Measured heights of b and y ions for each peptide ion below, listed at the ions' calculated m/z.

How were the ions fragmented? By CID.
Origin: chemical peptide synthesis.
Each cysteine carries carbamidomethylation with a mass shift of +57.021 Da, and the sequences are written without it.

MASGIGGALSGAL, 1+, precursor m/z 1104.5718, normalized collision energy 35
460.277 0.04 <y5>
531.314 0.03 <y6>
574.265 0.03 <b7>
588.335 0.05 <y7>
645.357 0.27 <y8>
758.387 0.26 <b9>
815.462 0.12 <y10>
845.419 0.21 <b10>
902.494 0.44 <y11>
973.477 1.00 <b12>

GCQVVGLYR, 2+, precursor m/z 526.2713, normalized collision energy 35
175.119 0.04 <y1>
218.059 0.13 <b2>
338.182 0.46 <y2>
346.118 0.13 <b3>
417.745 0.14 <y7++>
445.186 0.39 <b4>
451.266 0.08 <y3>
497.761 0.06 <y8++>
508.288 1.00 <y4>
544.255 0.58 <b5>
601.276 0.06 <b6>
607.356 0.53 <y5>
706.425 0.24 <y6>
714.360 0.38 <b7>
834.483 0.38 <y7>
877.424 0.09 <b8>

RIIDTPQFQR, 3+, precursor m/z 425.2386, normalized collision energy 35
175.119 0.12 <y1>
225.627 0.20 <y3++>
270.192 0.03 <b2>
300.179 0.13 <b5++>
303.178 0.19 <y2>
338.182 0.94 <y5++>
348.706 0.16 <b6++>
383.277 0.07 <b3>
388.706 0.07 <y6++>
412.735 0.13 <b7++>
450.246 1.00 <y3>
486.269 0.07 <b8++>
498.303 0.12 <b4>
550.298 0.13 <b9++>
578.305 0.32 <y4>
599.351 0.57 <b5>
675.357 0.10 <y5>
824.462 0.03 <b7>

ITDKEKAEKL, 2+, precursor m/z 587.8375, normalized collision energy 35
215.139 0.02 <b2>
260.197 0.06 <y2>
330.166 0.01 <b3>
389.239 0.02 <y3>
423.258 0.07 <y7++>
458.261 0.05 <b4>
460.277 0.04 <y4>
480.772 0.10 <y8++>
522.290 1.00 <b9++>
531.295 0.37 <y9++>
715.398 0.04 <b6>
717.414 0.05 <y6>
786.436 0.03 <b7>
845.509 0.06 <y7>
915.478 0.15 <b8>
960.536 0.09 <y8>
1043.573 0.01 <b9>
1061.584 0.02 <y9>

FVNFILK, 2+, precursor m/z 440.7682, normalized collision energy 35
147.113 0.02 <y1>
247.144 0.23 <b2>
260.197 0.04 <y2>
361.187 0.03 <b3>
373.281 0.02 <y3>
508.255 0.02 <b4>
520.349 0.07 <y4>
621.340 0.04 <b5>
634.392 1.00 <y5>
733.461 0.08 <y6>
734.424 0.06 <b6>

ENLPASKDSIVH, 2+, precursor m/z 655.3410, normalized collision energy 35
244.093 0.14 <b2>
255.145 0.06 <y2>
349.695 0.01 <y6++>
357.177 0.08 <b3>
368.229 0.02 <y3>
428.730 0.01 <y8++>
455.261 0.10 <y4>
477.256 0.50 <y9++>
525.267 0.04 <b5>
528.272 0.02 <b10++>
533.798 0.25 <y10++>
570.288 0.10 <y5>
577.806 0.14 <b11++>
590.820 0.14 <y11++>
612.299 0.15 <b6>
698.383 0.08 <y6>
740.394 0.04 <b7>
785.415 0.14 <y7>
855.421 0.08 <b8>
856.452 0.12 <y8>
942.453 0.02 <b9>
953.505 1.00 <y9>
1055.537 0.09 <b10>
1066.589 0.04 <y10>
1154.605 0.27 <b11>

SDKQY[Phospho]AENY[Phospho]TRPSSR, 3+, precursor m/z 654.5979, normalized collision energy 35
262.151 0.05 <y2>
301.672 0.05 <y5++>
331.161 0.08 <b3>
352.196 0.15 <y6++>
446.236 0.36 <y4>
459.220 0.21 <b4>
473.711 0.13 <y7++>
530.732 0.49 <y8++>
595.253 0.13 <y9++>
602.337 0.15 <y5>
630.772 0.80 <y10++>
702.249 0.21 <b5>
703.385 0.18 <y6>
752.287 1.00 <y11++>
758.779 0.38 <b11++>
773.287 0.08 <b6>
816.316 0.05 <y12++>
850.821 0.03 <b13++>
880.364 0.10 <y13++>
902.329 0.10 <b7>
937.877 0.03 <y14++>
946.414 0.03 <y7>
1016.372 0.05 <b8>
1060.457 0.05 <y8>
1260.537 0.03 <y10>

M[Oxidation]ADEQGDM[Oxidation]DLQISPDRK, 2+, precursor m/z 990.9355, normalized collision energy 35
303.214 0.22 <y2>
334.107 0.03 <b3>
418.241 0.07 <y3>
463.149 0.12 <b4>
478.780 0.10 <y8++>
515.294 0.33 <y4>
536.293 0.03 <y9++>
591.208 0.05 <b5>
602.326 0.74 <y5>
609.811 0.05 <y10++>
648.229 0.07 <b6>
695.835 0.03 <y12++>
715.410 0.38 <y6>
759.865 0.03 <y13++>
763.256 0.38 <b7>
824.386 0.69 <y14++>
843.468 0.26 <y7>
881.899 0.17 <y15++>
910.292 0.07 <b8>
917.418 0.09 <y16++>
917.883 0.17 <b16++>
956.552 1.00 <y8>
1025.319 0.19 <b9>
1071.579 0.10 <y9>
1138.403 0.16 <b10>
1218.615 0.34 <y10>
1266.461 0.03 <b11>
1333.642 0.05 <y11>
1379.545 0.24 <b12>
1390.663 0.07 <y12>
1466.577 0.07 <b13>
1518.722 0.07 <y13>
1678.657 0.21 <b15>

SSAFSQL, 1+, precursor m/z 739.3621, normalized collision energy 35
246.108 0.03 <b3>
260.160 0.11 <y2>
347.193 0.27 <y3>
393.177 0.17 <b4>
480.209 0.19 <b5>
494.261 0.24 <y4>
565.298 0.25 <y5>
608.267 1.00 <b6>
652.330 0.01 <y6>

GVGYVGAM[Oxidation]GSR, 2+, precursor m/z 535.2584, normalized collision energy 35
157.097 0.01 <b2>
175.119 0.02 <y1>
214.119 0.04 <b3>
262.151 0.02 <y2>
319.172 0.10 <y3>
347.171 0.09 <y7++>
377.182 0.25 <b4>
428.703 0.10 <y8++>
457.213 0.36 <y9++>
466.208 0.09 <y4>
476.250 0.59 <b5>
506.748 0.06 <y10++>
594.266 1.00 <y6>
604.309 0.04 <b7>
693.335 0.80 <y7>
751.344 0.06 <b8>
808.366 0.03 <b9>
856.398 0.04 <y8>
895.398 0.03 <b10>
913.420 0.19 <y9>

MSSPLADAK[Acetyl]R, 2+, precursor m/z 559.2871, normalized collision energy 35
175.119 0.03 <y1>
219.080 0.08 <b2>
306.112 0.11 <b3>
345.224 0.09 <y2>
358.208 0.03 <y6++>
403.165 0.03 <b4>
406.735 1.00 <y7++>
416.262 0.19 <y3>
450.251 0.82 <y8++>
472.231 0.01 <b9++>
493.767 0.08 <y9++>
516.249 0.11 <b5>
531.289 0.48 <y4>
587.286 0.10 <b6>
602.326 0.44 <y5>
702.313 0.08 <b7>
715.410 0.11 <y6>
773.350 0.04 <b8>
812.462 0.82 <y7>
899.495 0.27 <y8>
943.455 0.04 <b9>
986.527 0.12 <y9>